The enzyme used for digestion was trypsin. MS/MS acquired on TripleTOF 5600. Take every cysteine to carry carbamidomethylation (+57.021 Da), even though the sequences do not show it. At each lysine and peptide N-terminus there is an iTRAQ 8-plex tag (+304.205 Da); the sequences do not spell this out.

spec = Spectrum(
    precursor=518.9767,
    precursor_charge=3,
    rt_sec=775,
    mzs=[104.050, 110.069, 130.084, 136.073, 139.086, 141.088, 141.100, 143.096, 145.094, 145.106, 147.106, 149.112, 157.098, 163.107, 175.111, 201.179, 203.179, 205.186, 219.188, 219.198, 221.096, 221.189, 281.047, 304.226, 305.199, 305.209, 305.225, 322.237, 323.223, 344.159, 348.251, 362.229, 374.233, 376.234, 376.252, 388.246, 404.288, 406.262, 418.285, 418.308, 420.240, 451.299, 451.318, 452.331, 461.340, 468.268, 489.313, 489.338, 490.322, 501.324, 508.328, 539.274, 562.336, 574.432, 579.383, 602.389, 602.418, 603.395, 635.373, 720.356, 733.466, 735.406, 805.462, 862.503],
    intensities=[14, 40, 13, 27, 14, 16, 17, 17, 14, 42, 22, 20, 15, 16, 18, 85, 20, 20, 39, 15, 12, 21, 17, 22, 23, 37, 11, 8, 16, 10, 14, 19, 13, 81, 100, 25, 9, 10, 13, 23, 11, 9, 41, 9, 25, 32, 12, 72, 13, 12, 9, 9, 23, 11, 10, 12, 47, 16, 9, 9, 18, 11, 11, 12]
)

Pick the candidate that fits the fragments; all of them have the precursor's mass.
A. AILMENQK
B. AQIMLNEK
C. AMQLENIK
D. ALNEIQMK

A
How many b and y ions does each candidate match? 7 for A, 2 for B, 2 for C and 3 for D.

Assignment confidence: 99%
Matched peaks:
a1	348.251
b1	376.252
y1	451.318
a2	461.340
b2	489.338
a3	574.432
y2	579.383
b3	602.418
b4	733.466
b5	862.503